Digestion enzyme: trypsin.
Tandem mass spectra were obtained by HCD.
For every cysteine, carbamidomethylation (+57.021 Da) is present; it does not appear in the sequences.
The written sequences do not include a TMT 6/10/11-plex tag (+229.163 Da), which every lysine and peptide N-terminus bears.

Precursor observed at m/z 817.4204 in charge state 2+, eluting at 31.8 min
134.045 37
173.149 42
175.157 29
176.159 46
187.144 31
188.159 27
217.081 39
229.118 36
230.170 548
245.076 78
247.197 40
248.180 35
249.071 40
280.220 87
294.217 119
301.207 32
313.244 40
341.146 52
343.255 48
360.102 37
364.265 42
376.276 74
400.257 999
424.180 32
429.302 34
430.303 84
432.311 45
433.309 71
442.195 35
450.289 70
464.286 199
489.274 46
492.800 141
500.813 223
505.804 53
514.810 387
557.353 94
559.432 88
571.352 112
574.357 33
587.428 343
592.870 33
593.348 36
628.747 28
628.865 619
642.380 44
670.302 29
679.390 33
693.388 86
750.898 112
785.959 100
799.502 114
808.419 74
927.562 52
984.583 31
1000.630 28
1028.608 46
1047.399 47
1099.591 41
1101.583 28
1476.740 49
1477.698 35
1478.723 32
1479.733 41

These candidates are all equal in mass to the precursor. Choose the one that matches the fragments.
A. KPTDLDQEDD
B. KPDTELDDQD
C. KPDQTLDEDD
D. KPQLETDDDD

Option: C; peptide: KPDQTLDEDD. Ion types: b and y; matched: 7 for A, 5 for B, 12 for C and 6 for D.

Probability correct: 99%
Identified fragments: 134.045 is y(1), 230.170 is tag ion, 249.071 is y(2), 341.146 is int. PDQ, 360.102 is y(3)-H2O, 442.195 is int. PDQT, 505.804 is b(5)-H2O 2+, 514.810 is b(5) 2+, 559.432 is a(1), 571.352 is b(6) 2+, 587.428 is b(1), 628.865 is b(7) 2+, 670.302 is int. PDQTLD, 693.388 is b(8) 2+, 750.898 is b(9) 2+, 799.502 is b(3), 808.419 is prec-H2O 2+, 927.562 is b(4), 1028.608 is b(5), 1047.399 is y(9)